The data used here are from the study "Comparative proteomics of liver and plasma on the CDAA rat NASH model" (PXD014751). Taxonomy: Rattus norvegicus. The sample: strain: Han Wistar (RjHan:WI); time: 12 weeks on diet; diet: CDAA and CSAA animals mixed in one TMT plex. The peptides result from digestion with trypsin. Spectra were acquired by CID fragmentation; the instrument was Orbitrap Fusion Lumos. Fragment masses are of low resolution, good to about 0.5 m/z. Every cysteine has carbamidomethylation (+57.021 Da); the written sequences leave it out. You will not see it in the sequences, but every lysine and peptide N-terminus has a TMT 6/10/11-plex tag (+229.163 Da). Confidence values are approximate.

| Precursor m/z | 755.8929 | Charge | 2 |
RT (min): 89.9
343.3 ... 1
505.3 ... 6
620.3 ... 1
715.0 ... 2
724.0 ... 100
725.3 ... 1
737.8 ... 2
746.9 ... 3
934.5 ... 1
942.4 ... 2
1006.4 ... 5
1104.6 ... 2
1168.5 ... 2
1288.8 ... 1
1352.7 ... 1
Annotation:
- 343.3: b1
- 505.3: y2
- 620.3: y3
- 746.9: parent-H2O++
- 1006.4: b7
- 1168.5: y8
Likeliest peptide: ISM[+15.9949]GQEDEK, probability 90%
Modifications: oxidation on M3 | Theoretical neutral mass: 1509.7751 Da | Bonds covered: 3 of 8 | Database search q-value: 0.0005 | Species: Rattus norvegicus